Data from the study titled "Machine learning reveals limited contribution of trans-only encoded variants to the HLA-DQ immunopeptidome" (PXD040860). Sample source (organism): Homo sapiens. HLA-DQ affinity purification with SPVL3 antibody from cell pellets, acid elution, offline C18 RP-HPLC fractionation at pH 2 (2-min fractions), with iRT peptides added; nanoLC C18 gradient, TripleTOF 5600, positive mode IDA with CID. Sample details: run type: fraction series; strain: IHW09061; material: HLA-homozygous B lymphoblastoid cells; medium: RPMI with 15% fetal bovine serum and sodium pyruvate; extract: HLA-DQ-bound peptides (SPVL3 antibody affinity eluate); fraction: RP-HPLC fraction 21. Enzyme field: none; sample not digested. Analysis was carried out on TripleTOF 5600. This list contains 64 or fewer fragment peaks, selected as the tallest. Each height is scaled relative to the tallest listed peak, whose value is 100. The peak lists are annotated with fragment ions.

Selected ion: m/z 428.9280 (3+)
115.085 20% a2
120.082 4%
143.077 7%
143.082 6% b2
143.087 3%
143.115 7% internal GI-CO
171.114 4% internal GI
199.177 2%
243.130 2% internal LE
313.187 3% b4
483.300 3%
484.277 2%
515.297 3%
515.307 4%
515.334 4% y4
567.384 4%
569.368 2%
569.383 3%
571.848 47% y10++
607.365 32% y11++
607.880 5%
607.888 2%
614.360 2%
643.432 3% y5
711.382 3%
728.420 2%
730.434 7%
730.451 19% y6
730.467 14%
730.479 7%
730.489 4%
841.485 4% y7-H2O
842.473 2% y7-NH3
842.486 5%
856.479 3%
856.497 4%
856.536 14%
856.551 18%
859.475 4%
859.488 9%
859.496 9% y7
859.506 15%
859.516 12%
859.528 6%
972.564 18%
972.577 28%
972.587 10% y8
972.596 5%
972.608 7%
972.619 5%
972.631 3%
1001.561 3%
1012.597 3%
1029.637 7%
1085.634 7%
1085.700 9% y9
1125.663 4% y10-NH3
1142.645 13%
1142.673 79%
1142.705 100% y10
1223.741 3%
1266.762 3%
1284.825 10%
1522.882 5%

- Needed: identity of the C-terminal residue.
  Leucine or isoleucine, symbol L/I.

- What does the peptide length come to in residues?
  12 residues in total.

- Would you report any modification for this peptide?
  No modification to report.

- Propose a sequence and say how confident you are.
  AAGILESKRLNL (0.99)

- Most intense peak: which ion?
  m/z: 1142.705 | Ion: y10 | Description: the last 10 residues (GILESKRLNL), charge 1+

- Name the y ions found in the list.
  y4, y5, y6, y7, y8, y9, y10 and y11.

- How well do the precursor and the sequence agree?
  The calculated m/z is 428.9260, so the error is +4.7 ppm.